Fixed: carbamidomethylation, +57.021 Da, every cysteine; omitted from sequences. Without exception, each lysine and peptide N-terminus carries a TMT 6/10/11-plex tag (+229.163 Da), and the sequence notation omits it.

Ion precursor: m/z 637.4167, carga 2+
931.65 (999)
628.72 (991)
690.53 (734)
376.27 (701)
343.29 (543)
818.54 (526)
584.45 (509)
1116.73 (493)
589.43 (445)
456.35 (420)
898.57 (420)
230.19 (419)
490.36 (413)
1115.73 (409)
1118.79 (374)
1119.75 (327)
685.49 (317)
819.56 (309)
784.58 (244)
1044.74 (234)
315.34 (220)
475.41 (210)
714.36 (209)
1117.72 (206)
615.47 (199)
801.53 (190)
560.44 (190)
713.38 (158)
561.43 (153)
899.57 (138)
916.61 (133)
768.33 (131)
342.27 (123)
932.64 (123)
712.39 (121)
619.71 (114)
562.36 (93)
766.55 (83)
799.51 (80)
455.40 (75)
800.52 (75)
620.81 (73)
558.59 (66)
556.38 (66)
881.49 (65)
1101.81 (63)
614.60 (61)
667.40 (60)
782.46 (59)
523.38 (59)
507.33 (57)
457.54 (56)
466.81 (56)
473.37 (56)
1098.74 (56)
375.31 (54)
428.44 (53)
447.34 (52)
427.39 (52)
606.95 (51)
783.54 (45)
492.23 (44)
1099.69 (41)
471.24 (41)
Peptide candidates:
* ILQTVNK 99%
Modified residues: only the fixed ones
Formula: C52[13C]8H106N12[15N]2O15
Bond coverage: 6 of 6
Source protein: Integrator complex subunit 2 (INTS2, Q9H0H0)
Stretches of unproven order: none
Peak labels: y6 (931.65), p-H2O^2 (628.72), y4 (690.53), y1 (376.27), b1 (343.29), y5 (818.54), b3 (584.45), y3 (589.43), b2 (456.35), b6 (898.57), y2 (490.36), b4 (685.49), y5 M+1 (819.56), b5 (784.58), a1 (315.34), y5-NH3 (801.53), b6 M+1 (899.57), y6 M+1 (932.64), b5-H2O (766.55), a3 (556.38), b6-NH3 (881.49), b4-H2O (667.40), b2 M+1 (457.54), y2-NH3 (473.37), a2 (428.44)

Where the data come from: Organism of origin: Homo sapiens. Sample details: run type: fraction series; strain: Jurkat; material: cells; health: T-cell acute lymphoblastic leukemia cell line; time: 4 hours; tmt channels: vehicle (DMSO) x3, ALV1 1 µM, ALV2 1 µM; fraction: 17. The proteins had been digested by trypsin. Acquisition details: instrument Orbitrap Fusion Lumos, fragmentation CID. Fragment m/z values are accurate only to about 0.5.